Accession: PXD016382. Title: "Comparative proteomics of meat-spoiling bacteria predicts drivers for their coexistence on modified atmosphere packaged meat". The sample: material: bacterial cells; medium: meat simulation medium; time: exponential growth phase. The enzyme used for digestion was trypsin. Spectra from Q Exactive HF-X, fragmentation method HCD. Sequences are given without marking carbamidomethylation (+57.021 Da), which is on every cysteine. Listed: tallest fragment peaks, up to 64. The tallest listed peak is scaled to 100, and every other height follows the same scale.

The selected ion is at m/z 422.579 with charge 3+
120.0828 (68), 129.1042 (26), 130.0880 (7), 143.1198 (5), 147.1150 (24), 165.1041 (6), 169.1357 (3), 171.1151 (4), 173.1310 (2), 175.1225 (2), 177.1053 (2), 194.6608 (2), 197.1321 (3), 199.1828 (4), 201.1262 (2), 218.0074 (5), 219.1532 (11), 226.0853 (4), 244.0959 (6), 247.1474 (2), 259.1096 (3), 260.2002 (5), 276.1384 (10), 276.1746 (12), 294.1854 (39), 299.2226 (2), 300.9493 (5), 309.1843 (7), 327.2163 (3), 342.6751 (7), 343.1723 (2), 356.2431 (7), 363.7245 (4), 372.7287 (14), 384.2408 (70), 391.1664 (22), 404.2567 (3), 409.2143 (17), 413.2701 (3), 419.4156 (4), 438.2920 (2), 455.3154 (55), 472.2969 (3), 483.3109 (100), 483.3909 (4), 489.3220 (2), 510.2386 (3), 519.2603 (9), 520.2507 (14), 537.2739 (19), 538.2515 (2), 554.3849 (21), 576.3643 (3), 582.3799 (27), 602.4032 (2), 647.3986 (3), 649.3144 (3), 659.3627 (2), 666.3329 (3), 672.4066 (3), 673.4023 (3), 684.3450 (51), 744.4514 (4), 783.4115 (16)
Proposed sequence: RGIGVVFQDFK
Certainty: 99%
Mods: none; Molecular formula: C59H92N16O15; Intensity explained: 84%; Cleavages seen: 8 of 10; Source protein: Cell division ATP-binding protein FtsE (ftsE, A0A1D2LB10); Protein positions: 79-89; Protein's organism: Brochothrix thermosphacta; Neutral mass: 1264.715 Da; Order not fixed by the main ion series: R1-I3
Labelled peaks:
483.3109	b5
384.2408	b4
120.0828	Imm-F
455.3154	a5
684.3450	y5
294.1854	y2
582.3799	b6
129.1042	y1-H2O
147.1150	y1
391.1664	internal-FQD
554.3849	a6
537.2739	y4
409.2143	y3
783.4115	y6
520.2507	y4-NH3
276.1746	y2-H2O
219.1532	internal-VF-CO
276.1384	internal-FQ
519.2603	y4-H2O
130.0880	y1-NH3
342.6751	y5++
356.2431	a4
244.0959	internal-QD
143.1198	internal-GI-CO
171.1151	internal-GI
327.2163	b3
666.3329	y5-H2O
299.2226	a3
247.1474	internal-VF